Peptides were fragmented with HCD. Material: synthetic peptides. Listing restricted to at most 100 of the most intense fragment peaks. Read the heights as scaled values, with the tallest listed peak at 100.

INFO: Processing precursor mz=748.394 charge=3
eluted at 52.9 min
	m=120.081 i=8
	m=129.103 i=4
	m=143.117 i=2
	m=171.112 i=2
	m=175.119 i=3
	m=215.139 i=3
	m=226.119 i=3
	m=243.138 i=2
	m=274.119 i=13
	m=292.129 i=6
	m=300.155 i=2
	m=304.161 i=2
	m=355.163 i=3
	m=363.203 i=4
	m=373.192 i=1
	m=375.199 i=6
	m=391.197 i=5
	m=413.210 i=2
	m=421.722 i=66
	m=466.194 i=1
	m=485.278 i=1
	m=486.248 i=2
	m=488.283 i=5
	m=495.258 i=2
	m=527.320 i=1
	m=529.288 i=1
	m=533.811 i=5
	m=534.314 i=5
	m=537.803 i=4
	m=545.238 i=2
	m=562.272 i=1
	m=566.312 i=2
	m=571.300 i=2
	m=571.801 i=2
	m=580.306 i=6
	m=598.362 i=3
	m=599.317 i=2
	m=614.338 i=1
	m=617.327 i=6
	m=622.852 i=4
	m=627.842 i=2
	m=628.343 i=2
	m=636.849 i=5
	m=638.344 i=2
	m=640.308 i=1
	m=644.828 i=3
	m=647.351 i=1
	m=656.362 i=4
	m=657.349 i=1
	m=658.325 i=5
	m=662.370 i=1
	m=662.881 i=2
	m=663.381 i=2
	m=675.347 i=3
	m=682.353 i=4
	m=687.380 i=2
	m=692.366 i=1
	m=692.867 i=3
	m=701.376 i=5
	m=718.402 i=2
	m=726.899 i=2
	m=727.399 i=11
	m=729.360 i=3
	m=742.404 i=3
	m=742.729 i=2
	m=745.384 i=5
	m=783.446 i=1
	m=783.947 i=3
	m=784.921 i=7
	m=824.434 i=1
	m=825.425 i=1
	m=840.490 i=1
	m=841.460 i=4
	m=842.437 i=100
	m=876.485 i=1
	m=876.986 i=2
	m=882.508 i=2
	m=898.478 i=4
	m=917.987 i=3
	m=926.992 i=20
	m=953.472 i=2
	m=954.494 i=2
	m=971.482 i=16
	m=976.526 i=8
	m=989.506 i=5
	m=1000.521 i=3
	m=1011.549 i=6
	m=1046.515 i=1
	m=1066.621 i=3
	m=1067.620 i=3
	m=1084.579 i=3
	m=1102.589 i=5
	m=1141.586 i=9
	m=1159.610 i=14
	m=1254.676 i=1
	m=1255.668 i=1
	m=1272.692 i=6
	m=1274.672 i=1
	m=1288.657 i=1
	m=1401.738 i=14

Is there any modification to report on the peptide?
Modifications to report: none.

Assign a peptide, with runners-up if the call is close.
- GSFVGNIAKDLGLEPQELAER, probability 0.99

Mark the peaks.
y1 +R = 175.119, y2 +E = 304.161, y3 +A = 375.199, y4 +L = 488.283, y5 +E = 617.327, y6 +Q = 745.384, y6²⁺ = 373.192, y7 +P = 842.437, y7²⁺ = 421.722, y8 +E = 971.482, y8²⁺ = 486.248, y10 +GL = 1141.586, y10²⁺ = 571.300, y11 +L = 1254.676, y11²⁺ = 627.842, y14²⁺ +AKD = 784.921, y15²⁺ +I = 841.460, y16²⁺ +N = 898.478, y17²⁺ +G = 926.992, y18²⁺ +V = 976.526, b3 +GSF = 292.129, b4 +V = 391.197, b7 +GNI = 675.347, b10 +AKD = 989.506, b10²⁺ = 495.258, b11 +L = 1102.589, b12 +G = 1159.610, b12²⁺ = 580.306, b13 +L = 1272.692, b13²⁺ = 636.849, b14 +E = 1401.738, b14²⁺ = 701.376, y5-H2O = 599.317, y7-H2O = 824.434, y7-NH3²⁺ = 413.210, y8-H2O = 953.472, y17-H2O²⁺ = 917.987, b3-H2O = 274.119, b6-NH3 = 545.238, b7-NH3 = 658.325, b8-NH3 = 729.360, b12-NH3²⁺ = 571.801, b13-NH3 = 1255.668, b13-NH3²⁺ = 628.343, b14-H2O²⁺ = 692.366, b14-NH3²⁺ = 692.867, a4 = 363.203, a7 = 647.351, LG-CO internal = 143.117, LG internal = 171.112, PQ internal = 226.119, GLE internal = 300.155, EPQ internal = 355.163, Imm-F = 120.081

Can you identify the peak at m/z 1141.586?
m/z 1141.586 represents y10, namely the last 10 residues (GLEPQELAER), charge 1+.